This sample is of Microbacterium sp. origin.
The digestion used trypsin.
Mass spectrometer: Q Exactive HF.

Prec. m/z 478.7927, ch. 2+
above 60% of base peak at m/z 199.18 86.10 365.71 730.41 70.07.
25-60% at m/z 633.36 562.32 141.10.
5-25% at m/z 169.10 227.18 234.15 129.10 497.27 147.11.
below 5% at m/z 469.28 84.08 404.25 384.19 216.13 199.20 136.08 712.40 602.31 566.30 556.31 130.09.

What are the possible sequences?
LIPAGTGLSK [very high, 99%]

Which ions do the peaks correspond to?
70.07 (imm. P), 84.08 (imm. K-NH3), 86.10 (imm. L/I), 129.10 (y_1-H2O), 130.09 (y_1-NH3), 141.10 (int PA-CO), 147.11 (y_1), 169.10 (int PA), 199.18 (a_2), 216.13 (y_2-H2O), 227.18 (b_2), 234.15 (y_2), 365.71 (y_8^2), 404.25 (y_4), 497.27 (int PAGTGL), 562.32 (y_6), 633.36 (y_7), 712.40 (y_8-H2O), 730.41 (y_8)

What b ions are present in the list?
b2.